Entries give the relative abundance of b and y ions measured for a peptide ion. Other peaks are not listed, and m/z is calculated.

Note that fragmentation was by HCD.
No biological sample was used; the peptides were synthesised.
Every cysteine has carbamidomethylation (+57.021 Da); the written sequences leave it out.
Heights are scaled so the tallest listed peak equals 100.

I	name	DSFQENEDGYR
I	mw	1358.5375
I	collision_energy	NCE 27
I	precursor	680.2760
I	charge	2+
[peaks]
175.1190: 11% y1
203.0663: 11% b2
320.1403: 1% y5^2+
338.1823: 4% y2
350.1347: 9% b3
377.1617: 1% y6^2+
395.2037: 30% y3
478.1932: 11% b4
505.7123: 15% y8^2+
510.2307: 25% y4
579.2465: 28% y9^2+
607.2358: 10% b5
622.7626: 1% y10^2+
639.2733: 20% y5
721.2787: 1% b6
753.3162: 63% y6
850.3214: 2% b7
882.3588: 100% y7
1010.4174: 51% y8
1022.3698: 1% b9
1157.4858: 8% y9

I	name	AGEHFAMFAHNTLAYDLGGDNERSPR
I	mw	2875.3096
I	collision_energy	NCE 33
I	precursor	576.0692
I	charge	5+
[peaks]
129.0659: 2% b2
175.1190: 7% y1
258.1561: 5% y4^2+
272.1717: 7% y2
359.2037: 3% y3
367.1641: 3% b10^3+
367.5196: 2% y10^3+
379.6988: 17% y6^2+
395.1674: 6% b4
437.2123: 2% y7^2+
465.7230: 12% y8^2+
494.2338: 100% y9^2+
542.2358: 5% b5
550.2426: 5% b10^2+
550.7758: 43% y10^2+
607.2640: 15% b11^2+
608.2892: 36% y11^2+
613.2729: 6% b6
657.7878: 29% b12^2+
689.8209: 9% y12^2+
714.3299: 15% b13^2+
725.3395: 6% y13^2+
744.3134: 2% b7
749.8484: 15% b14^2+
781.8815: 5% y14^2+
831.3801: 2% b15^2+
832.4053: 2% y15^2+
888.8936: 10% b16^2+
962.4189: 4% b9

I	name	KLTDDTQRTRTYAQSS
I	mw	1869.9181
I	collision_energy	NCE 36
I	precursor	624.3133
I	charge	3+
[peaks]
106.0499: 11% y1
193.0819: 17% y2
242.1863: 10% b2
321.1405: 2% y3
343.2340: 1% b3
392.1776: 1% y4
458.2609: 2% b4
479.7513: 1% b8^2+
535.2729: 1% y9^2+
573.2878: 3% b5
599.3022: 2% y10^2+
608.3256: 1% b10^2+
649.8260: 36% y11^2+
656.2886: 1% y6
707.3395: 25% y12^2+
740.3812: 1% b12^2+
764.8530: 11% y13^2+
775.8997: 7% b13^2+
812.3897: 1% y7
815.3768: 100% y14^2+
839.9290: 7% b14^2+
871.9188: 83% y15^2+
883.4450: 1% b15^2+
913.4374: 2% y8

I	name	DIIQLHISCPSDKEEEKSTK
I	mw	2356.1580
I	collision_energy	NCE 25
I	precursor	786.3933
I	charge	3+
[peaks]
147.1128: 21% y1
229.1183: 32% b2
248.1605: 6% y2
335.1925: 10% y3
342.2024: 22% b3
463.2875: 11% y4
470.2609: 20% b4
489.7588: 17% y8^2+
583.3450: 13% b5
592.3301: 6% y5
639.3146: 19% y11^2+
719.3300: 12% y12^2+
720.4039: 15% b6
721.3727: 10% y6
754.3823: 26% b13^2+
762.8459: 37% y13^2+
819.3880: 43% y14^2+
887.9174: 100% y15^2+
944.4595: 46% y16^2+
1008.4888: 45% y17^2+
1011.9937: 9% b17^2+
1065.0308: 38% y18^2+

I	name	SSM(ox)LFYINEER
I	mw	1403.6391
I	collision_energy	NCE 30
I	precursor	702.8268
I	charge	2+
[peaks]
175.0713: 3% b2
175.1190: 10% y1
304.1616: 10% y2
322.1067: 37% b3
433.2041: 4% y3
435.1908: 16% b4
547.2471: 29% y4
582.2592: 5% b5
615.7948: 2% y9^2+
660.3311: 39% y5
745.3225: 3% b6
823.3945: 100% y6
970.4629: 92% y7
1083.5470: 44% y8
1230.5823: 2% y9

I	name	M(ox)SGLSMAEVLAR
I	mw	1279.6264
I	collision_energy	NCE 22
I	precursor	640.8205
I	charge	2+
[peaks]
175.1190: 9% y1
235.0747: 50% b2
246.1561: 19% y2
292.0962: 27% b3
359.2401: 20% y3
395.2180: 1% y7^2+
405.1802: 46% b4
438.7340: 2% y8^2+
458.3085: 14% y4
492.2122: 14% b5
495.2761: 1% y9^2+
523.7868: 1% y10^2+
567.3028: 1% y11^2+
587.3511: 22% y5
623.2527: 7% b6
658.3882: 45% y6
694.2899: 5% b7
789.4287: 37% y7
823.3325: 5% b8
876.4608: 100% y8
922.4009: 7% b9
989.5448: 14% y9
1035.4850: 5% b10
1046.5663: 30% y10
1106.5221: 2% b11
1133.5983: 7% y11

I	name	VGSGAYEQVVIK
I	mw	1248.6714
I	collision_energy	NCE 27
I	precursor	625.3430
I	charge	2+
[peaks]
147.1128: 31% y1
157.0972: 31% b2
244.1292: 19% b3
260.1969: 31% y2
301.1506: 7% b4
359.2653: 21% y3
372.1878: 22% b5
439.7527: 10% y7^2+
458.3337: 11% y4
475.2713: 7% y8^2+
503.7820: 4% y9^2+
535.2511: 6% b6
547.2980: 25% y10^2+
575.8088: 15% y11^2+
586.3923: 22% y5
664.2937: 3% b7
715.4349: 55% y6
792.3522: 5% b8
878.4982: 100% y7
891.4207: 8% b9
949.5353: 25% y8
990.4891: 8% b10
1006.5568: 34% y9
1093.5887: 23% y10
1103.5731: 4% b11
1150.6102: 38% y11

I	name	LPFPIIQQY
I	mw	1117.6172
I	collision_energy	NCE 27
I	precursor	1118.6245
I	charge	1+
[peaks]
182.0812: 2% y1
211.1441: 19% b2
310.1397: 8% y2
358.2125: 19% b3
438.1983: 10% y3
455.2653: 29% b4
551.2824: 7% y4
568.3494: 65% b5
681.4334: 58% b6
761.4192: 100% y6
809.4920: 40% b7
908.4876: 22% y7
937.5505: 32% b8
1005.5404: 18% y8

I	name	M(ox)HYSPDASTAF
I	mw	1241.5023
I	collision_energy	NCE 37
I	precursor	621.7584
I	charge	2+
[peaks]
166.0863: 100% y1
237.1234: 18% y2
285.1016: 28% b2
374.1420: 12% b6^2+
409.6605: 13% b7^2+
448.1649: 30% b3
535.1970: 41% b4
747.2767: 56% b6
818.3138: 18% b7

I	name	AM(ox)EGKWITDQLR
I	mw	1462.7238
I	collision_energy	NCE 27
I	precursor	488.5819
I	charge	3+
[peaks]
175.1190: 10% y1
219.0798: 17% b2
288.2030: 8% y2
316.6718: 3% y5^2+
348.1224: 3% b3
360.1627: 3% b6^2+
416.2616: 27% y3
416.7047: 2% b7^2+
530.3009: 3% y8^2+
531.2885: 38% y4
533.2388: 3% b5
558.8116: 18% y9^2+
623.3329: 43% y10^2+
632.3362: 100% y5
696.8506: 13% y11^2+
719.3181: 20% b6
745.4203: 21% y6
832.4022: 3% b7
931.4996: 20% y7